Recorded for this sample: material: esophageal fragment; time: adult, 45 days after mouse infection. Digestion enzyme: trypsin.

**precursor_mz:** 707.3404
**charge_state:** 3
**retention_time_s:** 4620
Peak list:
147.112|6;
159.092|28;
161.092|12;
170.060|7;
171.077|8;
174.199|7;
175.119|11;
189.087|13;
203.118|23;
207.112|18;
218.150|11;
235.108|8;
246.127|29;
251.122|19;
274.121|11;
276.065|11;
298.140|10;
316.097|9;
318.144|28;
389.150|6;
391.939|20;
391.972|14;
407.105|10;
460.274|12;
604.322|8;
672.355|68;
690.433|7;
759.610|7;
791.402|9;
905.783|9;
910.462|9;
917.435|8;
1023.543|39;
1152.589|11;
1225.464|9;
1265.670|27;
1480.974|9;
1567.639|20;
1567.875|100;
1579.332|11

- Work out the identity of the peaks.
  147.112 y1+, 218.150 y2+, 460.274 y4+, 672.355 y6+, 910.462 y8+, 1023.543 y9+, 1152.589 y10+, 1265.670 y11+, 189.087 b2+, 791.402 y7-H2O+, 171.077 b2-H2O+, 318.144 b3-H2O+, 161.092 a2+, 389.150 internal DC[Carbamidomethyl]L, 407.105 internal MDC[Carbamidomethyl]

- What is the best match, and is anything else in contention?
  TSFMDC[Carbamidomethyl]LIELTHPDIEAK
Estimated confidence: 0.99

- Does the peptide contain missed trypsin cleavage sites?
  Zero missed sites.